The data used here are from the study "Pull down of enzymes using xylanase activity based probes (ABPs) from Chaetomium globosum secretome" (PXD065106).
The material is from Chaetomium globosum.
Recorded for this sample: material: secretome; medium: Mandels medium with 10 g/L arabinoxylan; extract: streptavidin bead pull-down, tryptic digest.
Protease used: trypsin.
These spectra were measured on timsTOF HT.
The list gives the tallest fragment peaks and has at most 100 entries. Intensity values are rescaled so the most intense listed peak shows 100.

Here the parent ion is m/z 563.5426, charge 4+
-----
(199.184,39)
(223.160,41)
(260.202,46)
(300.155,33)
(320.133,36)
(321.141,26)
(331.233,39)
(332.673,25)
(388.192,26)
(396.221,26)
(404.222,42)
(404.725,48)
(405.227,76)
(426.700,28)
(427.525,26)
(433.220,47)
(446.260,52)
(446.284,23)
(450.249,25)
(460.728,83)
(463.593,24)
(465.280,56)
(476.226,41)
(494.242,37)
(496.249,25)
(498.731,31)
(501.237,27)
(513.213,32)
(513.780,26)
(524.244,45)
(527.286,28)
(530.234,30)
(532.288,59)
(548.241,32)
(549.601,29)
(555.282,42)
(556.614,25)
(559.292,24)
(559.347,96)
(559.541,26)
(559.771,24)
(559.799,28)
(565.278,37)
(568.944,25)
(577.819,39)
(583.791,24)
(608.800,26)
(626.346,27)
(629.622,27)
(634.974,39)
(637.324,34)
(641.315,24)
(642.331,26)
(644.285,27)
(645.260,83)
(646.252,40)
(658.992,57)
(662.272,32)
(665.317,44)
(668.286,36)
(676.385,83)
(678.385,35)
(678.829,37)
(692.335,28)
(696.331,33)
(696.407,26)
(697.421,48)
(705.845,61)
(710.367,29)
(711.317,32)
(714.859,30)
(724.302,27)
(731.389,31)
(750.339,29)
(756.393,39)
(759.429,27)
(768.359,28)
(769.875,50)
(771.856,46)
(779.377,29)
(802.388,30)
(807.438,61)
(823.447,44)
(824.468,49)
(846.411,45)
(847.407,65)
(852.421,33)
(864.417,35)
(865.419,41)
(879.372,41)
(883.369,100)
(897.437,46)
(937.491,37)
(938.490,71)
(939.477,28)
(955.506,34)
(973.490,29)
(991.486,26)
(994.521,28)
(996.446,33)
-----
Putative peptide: QAHLVAEDHPTLDQHIDAIK (confident)
Elemental formula: C98H155N29O32 | Precursor error: +0.9 ppm | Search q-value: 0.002 | Protein's organism: Chaetomium globosum | Measured neutral mass: 2250.141 Da | Termini: one end was not made by the enzyme | Order not fixed by the main ion series: Q1-L4, V5-D8, P10-L12, I19-K20
Assignments:
* 260.202 = y2
* 300.155 = internal-VAE
* 320.133 = b3-NH3
* 331.233 = y3
* 404.222 = y7-NH3 2+
* 433.220 = b4-NH3
* 446.260 = y4
* 450.249 = b4
* 501.237 = b9 2+
* 532.288 = b5-NH3
* 559.292 = parent-NH3 4+
* 559.347 = y5
* 559.541 = parent-NH3 4+ M+1
* 678.385 = y6-H2O
* 692.335 = internal-PTLDQH
* 696.407 = y6
* 705.845 = b13-NH3 2+
* 731.389 = b7-H2O
* 769.875 = b14-NH3 2+
* 807.438 = y7-NH3
* 824.468 = y7
* 846.411 = b8-H2O
* 847.407 = b8-NH3
* 864.417 = b8
* 939.477 = y8